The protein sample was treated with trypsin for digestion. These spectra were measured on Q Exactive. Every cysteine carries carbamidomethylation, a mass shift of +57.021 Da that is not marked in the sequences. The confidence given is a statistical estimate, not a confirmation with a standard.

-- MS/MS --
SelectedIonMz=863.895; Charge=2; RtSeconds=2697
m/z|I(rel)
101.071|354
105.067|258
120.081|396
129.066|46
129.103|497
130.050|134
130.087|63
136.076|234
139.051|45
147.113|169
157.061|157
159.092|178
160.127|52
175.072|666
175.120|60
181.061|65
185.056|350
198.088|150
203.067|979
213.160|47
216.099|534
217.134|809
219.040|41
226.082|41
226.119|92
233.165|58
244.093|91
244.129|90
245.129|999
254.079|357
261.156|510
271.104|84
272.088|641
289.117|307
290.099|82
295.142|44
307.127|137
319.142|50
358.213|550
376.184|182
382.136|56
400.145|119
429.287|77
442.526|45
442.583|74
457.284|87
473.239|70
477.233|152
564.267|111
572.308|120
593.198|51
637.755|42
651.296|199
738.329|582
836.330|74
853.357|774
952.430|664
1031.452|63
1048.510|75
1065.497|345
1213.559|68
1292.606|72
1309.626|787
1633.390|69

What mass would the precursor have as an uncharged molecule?
1725.775 Da, calculated as (m/z − 1.00728) × 2.

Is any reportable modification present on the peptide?
Nope.

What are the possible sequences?
* DSSQPFLVDSSSTDNK (99%)

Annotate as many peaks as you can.
101.07 is immonium Q | 120.08 is immonium F | 129.10 is y1-H2O | 130.09 is y1-NH3 | 147.11 is y1 | 175.07 is a2 | 185.06 is b2-H2O | 198.09 is int SQ-H2O | 203.07 is b2 | 213.16 is int LV | 216.10 is int SQ | 217.13 is int PF-CO | 226.12 is int QP | 244.13 is y2-NH3 | 245.13 is int PF | 261.16 is y2 | 272.09 is b3-H2O | 290.10 is b3 | 358.21 is int PFL | 376.18 is y3 | 400.15 is b4-H2O | 457.28 is int PFLV | 477.23 is y4 | 564.27 is y5 | 572.31 is int PFLVD | 651.30 is y6 | 738.33 is y7 | 836.33 is y8-NH3 | 853.36 is y8 | 952.43 is y9 | 1292.61 is y12-NH3 | 1309.63 is y12

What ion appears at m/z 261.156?
What appears at m/z 261.156 is y2, namely the last 2 residues (NK), charge 1+.

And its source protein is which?
AMP-dependent synthetase/ligase domain-containing protein (HMPREF9195_00713, A0AA87NSS9, Treponema medium), residues 15 to 30.

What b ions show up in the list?
b2 and b3.